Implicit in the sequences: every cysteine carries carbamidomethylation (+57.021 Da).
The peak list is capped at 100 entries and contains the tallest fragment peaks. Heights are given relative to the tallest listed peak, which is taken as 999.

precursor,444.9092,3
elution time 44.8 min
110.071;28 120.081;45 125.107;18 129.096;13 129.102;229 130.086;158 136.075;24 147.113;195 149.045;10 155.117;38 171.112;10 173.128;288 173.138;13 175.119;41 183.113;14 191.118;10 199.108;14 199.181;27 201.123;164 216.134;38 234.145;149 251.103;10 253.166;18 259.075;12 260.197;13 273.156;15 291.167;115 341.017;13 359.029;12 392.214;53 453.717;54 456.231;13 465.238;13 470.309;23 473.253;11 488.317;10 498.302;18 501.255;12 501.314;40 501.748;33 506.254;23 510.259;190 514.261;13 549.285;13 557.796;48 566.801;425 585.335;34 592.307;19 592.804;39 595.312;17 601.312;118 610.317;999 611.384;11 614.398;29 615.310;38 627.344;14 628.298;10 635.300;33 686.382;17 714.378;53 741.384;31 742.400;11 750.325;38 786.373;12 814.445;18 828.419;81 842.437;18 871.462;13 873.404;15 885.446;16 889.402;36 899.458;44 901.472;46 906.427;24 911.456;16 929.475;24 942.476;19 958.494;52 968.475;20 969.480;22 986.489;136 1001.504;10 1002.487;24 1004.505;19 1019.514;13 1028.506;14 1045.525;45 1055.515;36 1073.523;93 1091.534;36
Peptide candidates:
#1 LSLIRDENTGSK, probability 99%
Chemical formula: C55H97N17O21 | Calculated mass: 1331.7045 Da | Error: +1.0 ppm | Cleavages seen: 11 of 11 | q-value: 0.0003 | Precursor neutral mass: 1331.706 Da | Order taken from the database: none
Matched peaks:
mz,ion
147.113,y1
234.145,y2
291.167,y3
392.214,y4
506.254,y5
635.300,y6
750.325,y7
906.427,y8
453.717,y8++
1019.514,y9
510.259,y9++
566.801,y10++
610.317,y11++
201.123,b2
129.102,y1-H2O
130.086,y1-NH3
216.134,y2-H2O
273.156,y3-H2O
889.402,y8-NH3
1001.504,y9-H2O
1002.487,y9-NH3
501.255,y9-H2O++
501.748,y9-NH3++
557.796,y10-H2O++
601.312,y11-H2O++
183.113,b2-H2O
173.128,a2
470.309,int SLIR
498.302,int LIRD
514.261,int IRDE

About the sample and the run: Digestion enzyme: trypsin. Instrument and fragmentation method: Orbitrap Exploris 480, HCD.